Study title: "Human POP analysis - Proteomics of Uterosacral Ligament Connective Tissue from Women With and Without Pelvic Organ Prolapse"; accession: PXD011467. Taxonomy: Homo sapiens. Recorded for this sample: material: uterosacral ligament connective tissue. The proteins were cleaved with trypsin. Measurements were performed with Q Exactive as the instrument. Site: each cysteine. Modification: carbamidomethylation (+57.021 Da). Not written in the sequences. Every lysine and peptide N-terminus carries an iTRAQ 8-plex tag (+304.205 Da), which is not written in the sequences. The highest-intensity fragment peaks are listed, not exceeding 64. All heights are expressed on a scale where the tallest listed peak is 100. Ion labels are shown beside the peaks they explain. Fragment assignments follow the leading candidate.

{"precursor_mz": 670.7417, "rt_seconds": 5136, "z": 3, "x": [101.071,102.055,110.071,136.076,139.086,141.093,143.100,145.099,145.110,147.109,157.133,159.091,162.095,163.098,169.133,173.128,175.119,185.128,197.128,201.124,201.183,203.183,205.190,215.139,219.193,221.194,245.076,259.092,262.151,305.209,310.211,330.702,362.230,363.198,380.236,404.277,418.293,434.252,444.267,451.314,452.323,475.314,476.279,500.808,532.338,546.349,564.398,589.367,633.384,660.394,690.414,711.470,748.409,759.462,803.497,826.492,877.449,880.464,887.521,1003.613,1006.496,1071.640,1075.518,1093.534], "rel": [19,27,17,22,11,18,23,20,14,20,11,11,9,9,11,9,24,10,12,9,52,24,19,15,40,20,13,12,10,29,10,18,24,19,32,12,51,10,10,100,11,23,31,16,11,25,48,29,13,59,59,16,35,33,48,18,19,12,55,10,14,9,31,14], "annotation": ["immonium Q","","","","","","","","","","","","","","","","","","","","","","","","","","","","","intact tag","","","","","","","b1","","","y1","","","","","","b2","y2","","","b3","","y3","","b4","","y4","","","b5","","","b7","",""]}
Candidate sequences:
#1 LQNVQIALDFLK (prob. 99%)
Modified residues: only the fixed ones
Mass error: -5.1 ppm
Cleavages seen: 10 of 11
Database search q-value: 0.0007
Species: Homo sapiens
Residues whose order the peaks leave open: I6-A7
Probable co-eluting peptide: GLGTDEESILTLLTSR, 3+, precursor 670.37. Ions: 175.119: y1, 262.151: y2, 363.198: y3, 475.314: b2, 476.279: y4, 532.338: b3, 589.367: y5, 633.384: b4, 690.414: y6, 748.409: b5, 803.497: y7, 877.449: b6, 1003.613: y9, 1006.496: b7